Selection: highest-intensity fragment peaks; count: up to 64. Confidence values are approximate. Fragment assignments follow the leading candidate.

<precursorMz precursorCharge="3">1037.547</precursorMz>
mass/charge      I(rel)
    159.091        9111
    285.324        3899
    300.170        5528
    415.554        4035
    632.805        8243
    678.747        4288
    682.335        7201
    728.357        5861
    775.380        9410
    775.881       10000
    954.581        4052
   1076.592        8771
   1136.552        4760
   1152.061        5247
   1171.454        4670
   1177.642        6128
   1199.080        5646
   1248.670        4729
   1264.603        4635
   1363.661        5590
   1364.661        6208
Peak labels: 159.091 -> Imm-W | 300.170 -> WL internal | 632.805 -> b12^2 | 682.335 -> b13^2 | 775.380 -> b14^2 | 775.881 -> b14^2 13C | 1076.592 -> y10 | 1136.552 -> b11 | 1177.642 -> y11 | 1248.670 -> y12 | 1264.603 -> b12 | 1363.661 -> b13 | 1364.661 -> b13 13C
Plausible peptides: {"ALAQMHLDAGQQVWLVTATPYELAATIAK": "90%"}
Calculated monoisotopic mass: 3109.6270 Da
Share of listed intensity explained: 71%
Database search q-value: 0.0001
Observed mass: 3109.619 Da
Order not shown by the fragments: A1-Q11, L15-T17, P20-K29

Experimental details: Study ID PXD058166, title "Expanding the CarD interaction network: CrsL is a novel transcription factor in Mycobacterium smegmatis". The biological material was derived from Mycolicibacterium smegmatis. The sample: material: cells; genotype: ApeB-FLAG; treatment: anhydrotetracycline induction; dose: 10 ng/mL anhydrotetracycline; time: stationary phase (24 h); medium: Middlebrook 7H9 with 0.2% glycerol and 0.05% Tween 80; extract: anti-FLAG immunoprecipitation eluate. The digest was prepared with trypsin. Precursors were fragmented using HCD; instrument: Orbitrap Fusion Lumos.